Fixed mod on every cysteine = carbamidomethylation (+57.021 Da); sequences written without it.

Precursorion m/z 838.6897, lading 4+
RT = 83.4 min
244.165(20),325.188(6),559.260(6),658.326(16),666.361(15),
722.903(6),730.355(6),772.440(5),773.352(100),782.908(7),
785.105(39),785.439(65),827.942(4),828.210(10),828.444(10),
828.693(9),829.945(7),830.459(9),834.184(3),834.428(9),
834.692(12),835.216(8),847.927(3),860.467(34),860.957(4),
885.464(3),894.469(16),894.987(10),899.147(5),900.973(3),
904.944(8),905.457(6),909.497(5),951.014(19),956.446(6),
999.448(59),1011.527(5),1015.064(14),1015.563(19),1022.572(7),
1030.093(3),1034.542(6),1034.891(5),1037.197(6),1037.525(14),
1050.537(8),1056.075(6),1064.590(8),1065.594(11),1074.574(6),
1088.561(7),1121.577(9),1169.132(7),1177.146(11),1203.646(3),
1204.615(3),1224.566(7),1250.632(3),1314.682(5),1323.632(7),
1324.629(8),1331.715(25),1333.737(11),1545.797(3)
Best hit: [+43.0058]-NRSSAVDPEPQVKLEDVLPLAFTRLCEPK (prob. 99%)
Elemental formula: C146H239N41O47S
Monoisotopic mass: 3350.7293 Da
Precursor mass error: +0.1 ppm
Share of listed intensity explained: 74%
Bonds covered: 15 of 28
Protein's organism: Homo sapiens
Precursor neutral mass: 3350.730 Da
Marked peaks: [(244.17, "y2"), (325.19, "int. PQV"), (559.26, "b5"), (658.33, "b6"), (666.36, "y11(2+)"), (722.90, "y12(2+)"), (772.44, "y13(2+)"), (773.35, "b7"), (782.91, "b14(2+)"), (785.11, "y20(3+)"), (785.44, "y20(3+) isotope"), (829.95, "y14(2+)"), (834.18, "p-H2O(4+)"), (834.43, "p-NH3(4+)"), (860.47, "y22(3+)"), (885.46, "y7-H2O"), (894.47, "y15(2+)"), (904.94, "b16(2+)"), (951.01, "y16(2+)"), (999.45, "b9"), (1015.06, "y17(2+)"), (1015.56, "y17(2+) isotope"), (1050.54, "y8"), (1056.08, "y18-NH3(2+)"), (1064.59, "y18(2+)"), (1121.58, "y9"), (1177.15, "y20(2+)"), (1224.57, "b11"), (1314.68, "y11-NH3"), (1323.63, "b12"), (1324.63, "b12 isotope"), (1331.72, "y11"), (1545.80, "b27-H2O(2+)")]

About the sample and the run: The sample analysed here came from Homo sapiens. Sample details: strain: U2OS; treatment: hydroxyurea; time: 24 h; extract: His10-SUMO-2 conjugate purification (denaturing). Proteins were cut into peptides with trypsin. The technique used to fragment the peptides was HCD.